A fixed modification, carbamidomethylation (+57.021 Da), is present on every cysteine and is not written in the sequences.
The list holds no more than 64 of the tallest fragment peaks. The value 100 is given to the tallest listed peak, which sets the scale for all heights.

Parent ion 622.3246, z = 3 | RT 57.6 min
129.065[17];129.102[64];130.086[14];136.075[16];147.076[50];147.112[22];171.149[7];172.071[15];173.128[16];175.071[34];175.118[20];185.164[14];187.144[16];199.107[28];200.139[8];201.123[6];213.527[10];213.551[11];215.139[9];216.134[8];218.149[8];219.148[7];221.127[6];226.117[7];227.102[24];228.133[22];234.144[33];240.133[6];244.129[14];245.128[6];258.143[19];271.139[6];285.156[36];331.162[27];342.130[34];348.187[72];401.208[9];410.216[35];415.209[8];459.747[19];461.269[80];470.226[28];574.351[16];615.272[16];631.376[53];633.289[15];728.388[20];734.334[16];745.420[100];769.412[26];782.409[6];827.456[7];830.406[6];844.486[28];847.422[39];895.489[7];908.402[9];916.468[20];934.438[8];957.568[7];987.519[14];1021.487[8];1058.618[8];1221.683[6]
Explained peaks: 147.112 -> y1+ +K; 234.144 -> y2+ +S; 348.187 -> y3+ +N; 461.269 -> y4+ +I; 574.351 -> y5+ +I; 631.376 -> y6+ +G; 745.420 -> y7+ +N; 844.486 -> y8+ +V; 957.568 -> y9+ +L; 1058.618 -> y10+ +T; 1221.683 -> y11+ +Y; 175.071 -> b2+ +SS; 908.402 -> b8+; 1021.487 -> b9+ +L; 129.102 -> y1-H2O+; 130.086 -> y1-NH3+; 216.134 -> y2-H2O+; 331.162 -> y3-NH3+; 728.388 -> y7-NH3+; 827.456 -> y8-NH3+; 147.076 -> a2+; 244.129 -> a3+; 172.071 -> int. NG; 187.144 -> int. TL-CO; 199.107 -> int. PE-CO; 200.139 -> int. IN-CO; 215.139 -> int. TL; 227.102 -> int. PE; 228.133 -> int. IN; 271.139 -> int. VNG; 285.156 -> int. NGI; 342.130 -> int. PED; 470.226 -> int. PEDK; 633.289 -> int. PEDKY; 734.334 -> int. PEDKYT; 136.075 -> imm. Y
Peptide candidates:
1. SSPEDKYTLVNGIINSK | near certain
Molecular formula: C81H133N21O29
Calculated mass: 1863.9578 Da
Explained intensity: 72%
Bond coverage: 12 of 16
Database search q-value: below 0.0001
From protein: Cation-transporting P-type ATPase N-terminal domain-containing protein (DPMN_121501, A0A9D4JTL6)
Protein positions: 923-939
Observed mass: 1863.952 Da

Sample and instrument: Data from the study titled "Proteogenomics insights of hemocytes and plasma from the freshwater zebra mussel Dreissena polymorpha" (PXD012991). Sample from Dreissena polymorpha. The proteins underwent trypsin digestion. MS instrument: Q Exactive.